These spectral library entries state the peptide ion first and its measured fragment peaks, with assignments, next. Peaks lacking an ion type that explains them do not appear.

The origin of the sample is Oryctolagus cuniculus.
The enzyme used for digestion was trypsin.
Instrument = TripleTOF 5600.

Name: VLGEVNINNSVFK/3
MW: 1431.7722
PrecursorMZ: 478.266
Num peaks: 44
102.056 11 immonium E
120.082 29 immonium F
129.104 20 y1-H2O
130.088 16 y1-NH3
147.114 19 y1
159.079 14 GE-CO internal
171.114 11 LG internal
184.073 8 NS-H2O internal
185.167 69 a2
187.073 31 GE internal
200.142 12 NI-CO internal
202.083 10 NS internal
213.161 39 b2
214.120 26 VN internal
228.137 19 NI internal
229.095 33 NN internal
268.130 6 GEV-H2O internal
270.182 33 b3
283.143 14 NSV-H2O internal
286.142 33 GEV internal
294.182 100 y2
298.117 53 NNS-H2O internal
300.156 42 LGE internal
301.153 18 NSV internal
316.127 21 NNS internal
327.204 6 VNI internal
371.227 29 a4
381.214 5 b4-H2O
393.250 19 y3
399.225 47 b4
400.183 11 GEVN internal
415.195 5 NNSV internal
468.245 9 y8++
470.297 9 a5
480.285 41 y4
498.296 10 b5
577.293 12 y5-NH3
594.324 42 y5
612.336 13 b6
691.342 20 y6-NH3
708.368 79 y6
821.455 22 y7
918.471 11 y8-NH3
935.499 20 y8
Chance of being right: 99%

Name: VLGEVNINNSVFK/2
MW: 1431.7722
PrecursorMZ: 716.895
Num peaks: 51
102.056 7 immonium E
120.082 10 immonium F
129.104 11 y1-H2O
130.087 6 y1-NH3
147.114 11 y1
159.078 8 GE-CO internal
171.114 12 LG internal
185.167 75 a2
187.073 24 GE internal
200.141 17 NI-CO internal
202.083 5 NS internal
213.161 44 b2
214.120 20 VN internal
228.135 20 NI internal
229.095 21 NN internal
268.131 5 GEV-H2O internal
270.182 33 b3
276.172 7 y2-H2O
286.142 23 GEV internal
294.182 51 y2
298.115 41 NNS-H2O internal
300.157 36 LGE internal
316.127 18 NNS internal
325.152 13 EVN-H2O internal
327.206 7 VNI internal
342.179 12 NIN internal
343.162 6 EVN internal
371.230 18 a4
393.250 13 y3
399.225 22 b4
400.184 13 GEVN internal
415.193 7 NNSV internal
429.212 7 INNS internal
456.224 7 NINN internal
468.247 11 y8++
480.283 27 y4
577.298 6 y5-NH3
594.326 27 y5
595.308 5 b6-NH3
691.342 14 y6-NH3
708.368 74 y6
821.448 42 y7
918.469 14 y8-NH3
935.495 86 y8
1017.538 6 y9-NH3
1034.558 59 y9
1163.604 11 y10
1202.612 6 y11-H2O
1203.599 14 y11-NH3
1220.624 100 y11
1333.714 8 y12
Chance of being right: 99%